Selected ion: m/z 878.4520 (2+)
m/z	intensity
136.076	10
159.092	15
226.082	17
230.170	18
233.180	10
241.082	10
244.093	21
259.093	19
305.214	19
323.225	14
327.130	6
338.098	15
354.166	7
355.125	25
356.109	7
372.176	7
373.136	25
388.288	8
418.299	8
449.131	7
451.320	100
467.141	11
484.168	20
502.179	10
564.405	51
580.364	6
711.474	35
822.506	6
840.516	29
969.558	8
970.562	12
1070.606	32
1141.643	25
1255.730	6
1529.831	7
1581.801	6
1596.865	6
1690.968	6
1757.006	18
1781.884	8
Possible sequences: {"ENEELATEEFLK(tmtpro)": 0.99}
Mods: a TMTpro tag on K12
Formula: C71[13C]7H123N15[15N]2O28
Monoisotopic mass: 1754.8899 Da
Precursor mass error: -0.3 ppm
Share of listed intensity explained: 71%
Bonds covered: 10 of 11
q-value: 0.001
From protein: Fructose-bisphosphate aldolase (ALDOC, A0A9F2RCU9)
Measured neutral mass: 1754.889 Da
Order taken from the database: E1-N2
Ions assigned:
b2-H2O: 226.08
int. EE-H2O: 241.08
b2: 244.09
int. EE: 259.09
whole tag: 305.21
int. EEL-H2O: 354.17
b3-H2O: 355.13
b3-NH3: 356.11
int. EEL: 372.18
b3: 373.14
y1: 451.32
b4-H2O: 484.17
b4: 502.18
y2: 564.41
y3: 711.47
y4-H2O: 822.51
y4: 840.52
y5: 969.56
y6: 1070.61
y7: 1141.64

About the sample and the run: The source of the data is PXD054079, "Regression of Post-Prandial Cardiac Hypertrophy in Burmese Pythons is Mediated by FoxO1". The sample comes from Python bivittatus. Sample details: material: heart ventricle tissue; mixed: pooled feeding timepoints (TMT multiplex). Digestion: trypsin. Mass spectrometer used: Q Exactive HF-X. Where isotope peaks gave a fragment's charge, it was converted to its singly charged m/z.